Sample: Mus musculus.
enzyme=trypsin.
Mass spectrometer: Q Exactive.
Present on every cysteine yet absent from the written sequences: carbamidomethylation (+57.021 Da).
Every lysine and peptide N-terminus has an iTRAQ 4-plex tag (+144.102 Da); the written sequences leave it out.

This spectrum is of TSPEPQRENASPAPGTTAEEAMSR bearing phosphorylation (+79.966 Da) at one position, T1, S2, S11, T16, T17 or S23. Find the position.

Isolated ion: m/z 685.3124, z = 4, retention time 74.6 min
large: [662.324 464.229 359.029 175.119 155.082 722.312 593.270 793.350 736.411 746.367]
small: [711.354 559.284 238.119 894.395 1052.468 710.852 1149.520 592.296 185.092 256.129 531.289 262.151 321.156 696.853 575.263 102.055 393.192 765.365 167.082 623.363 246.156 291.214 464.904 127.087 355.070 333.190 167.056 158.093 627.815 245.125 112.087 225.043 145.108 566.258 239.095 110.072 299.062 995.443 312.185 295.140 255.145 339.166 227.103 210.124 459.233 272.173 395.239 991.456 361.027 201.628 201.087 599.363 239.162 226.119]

The signal assigned to y9 at 995.443, y10 at 1052.468 and y11 at 1149.520 is compatible with S11 and not with T16. Agreement with y8 at 894.395, y10 at 1052.468 and y11 at 1149.520 is found for S11 but not for T17. Take b2 at 333.190, b4 at 559.284 and b9^2 at 592.296: this evidence fits S11 and not S2. The modification resides on S11; written in full, TSPEPQRENAS[Phospho]PAPGTTAEEAMSR.

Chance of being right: 99%
Assignments: immonium E = 102.06, immonium R-17 = 112.09, PG-28 internal = 127.09, tag ion = 145.11, PG internal = 155.08, y1-17 = 158.09, SP-18 internal = 167.08, y1 = 175.12, SP internal = 185.09, AE internal = 201.09, PQ internal = 226.12, PE internal = 227.10, PGT-18 internal = 238.12, y2-17 = 245.13, b1 = 246.16, PGT internal = 256.13, y2 = 262.15, b2 = 333.19, y3 = 393.19, y4 = 464.23, a4 = 531.29, b4 = 559.28, y11-18^2 = 566.26, y11^2 = 575.26, b9^2 = 592.30, y5 = 593.27, b10^2 = 627.82, b11-98^2 = 662.32, b12-98^2 = 710.85, b12-98^2 M+1 = 711.35, y6 = 722.31, b13-98^2 = 746.37, y7 = 793.35, y8 = 894.40, y9 = 995.44, y10 = 1052.47, y11 = 1149.52